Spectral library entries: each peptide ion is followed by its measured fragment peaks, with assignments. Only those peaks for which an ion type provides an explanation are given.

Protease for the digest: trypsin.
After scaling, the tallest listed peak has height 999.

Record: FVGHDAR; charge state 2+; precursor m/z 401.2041
<pre>
(120.081, 138) "immonium F",
(175.119, 111) "y1",
(219.147, 409) "a2",
(246.157, 293) "y2",
(247.147, 138) "b2",
(249.620, 67) "y4++",
(304.165, 44) "b3",
(310.114, 111) "internal-GHD",
(344.158, 44) "y3-NH3",
(361.185, 67) "y3",
(381.158, 44) "internal-GHDA",
(441.236, 44) "b4",
(481.215, 44) "y4-NH3",
(498.241, 138) "y4",
(555.264, 999) "y5",
(654.321, 244) "y6",
(801.401, 995) "p"
</pre>
Probability: 99%